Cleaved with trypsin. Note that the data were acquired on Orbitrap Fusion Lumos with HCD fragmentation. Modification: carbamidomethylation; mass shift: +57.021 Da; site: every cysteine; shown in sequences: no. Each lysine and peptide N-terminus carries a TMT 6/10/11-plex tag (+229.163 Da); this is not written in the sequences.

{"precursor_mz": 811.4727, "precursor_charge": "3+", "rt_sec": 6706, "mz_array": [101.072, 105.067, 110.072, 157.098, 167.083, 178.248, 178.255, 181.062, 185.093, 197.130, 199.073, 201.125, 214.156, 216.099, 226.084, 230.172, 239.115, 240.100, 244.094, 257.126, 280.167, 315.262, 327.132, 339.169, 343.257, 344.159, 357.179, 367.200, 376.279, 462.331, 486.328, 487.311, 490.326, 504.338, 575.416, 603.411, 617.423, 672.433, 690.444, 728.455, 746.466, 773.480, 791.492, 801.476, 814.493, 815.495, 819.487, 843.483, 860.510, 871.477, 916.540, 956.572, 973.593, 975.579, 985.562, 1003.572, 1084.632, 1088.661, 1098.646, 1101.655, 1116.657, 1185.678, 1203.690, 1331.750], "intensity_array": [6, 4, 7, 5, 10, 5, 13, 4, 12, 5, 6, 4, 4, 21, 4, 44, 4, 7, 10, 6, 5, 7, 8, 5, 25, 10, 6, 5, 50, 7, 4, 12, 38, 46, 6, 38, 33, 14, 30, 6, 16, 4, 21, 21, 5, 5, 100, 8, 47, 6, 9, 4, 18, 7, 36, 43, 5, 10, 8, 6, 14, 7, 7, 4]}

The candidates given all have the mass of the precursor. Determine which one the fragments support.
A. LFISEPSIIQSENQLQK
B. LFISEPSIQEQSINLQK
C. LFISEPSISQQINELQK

Selected: C, LFISEPSISQQINELQK. Per candidate, the matched b and y ions number 11 for A, 11 for B and 17 for C.

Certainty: 0.99
Ion assignments: y(1) = 376.279, y(2) = 504.338, y(3) = 617.423, y(4) = 746.466, y(5) = 860.510, y(6) = 973.593, y(7) = 1101.655, b(1) = 343.257, b(2) = 490.326, b(3) = 603.411, b(4) = 690.444, b(5) = 819.487, b(6) = 916.540, b(7) = 1003.572, b(8) = 1116.657, b(9) = 1203.690, b(10) = 1331.750, y(2)-H2O = 486.328, y(2)-NH3 = 487.311, y(4)-H2O = 728.455, y(5)-NH3 = 843.483, y(6)-NH3 = 956.572, y(7)-NH3 = 1084.632, b(4)-H2O = 672.433, b(5)-H2O = 801.476, b(7)-H2O = 985.562, b(8)-H2O = 1098.646, b(9)-H2O = 1185.678, a(1) = 315.262, a(2) = 462.331, a(3) = 575.416, a(5) = 791.492, a(7) = 975.579, a(8) = 1088.661, internal PS-CO = 157.098, internal PS-H2O = 167.083, internal PS = 185.093, internal IS = 201.125, internal SQ = 216.099, internal NE-H2O = 226.084, internal NE = 244.094, internal QQ = 257.126, internal INE-H2O = 339.169, internal SQQ = 344.159, internal INE = 357.179, immonium Q = 101.072, intact tag = 230.172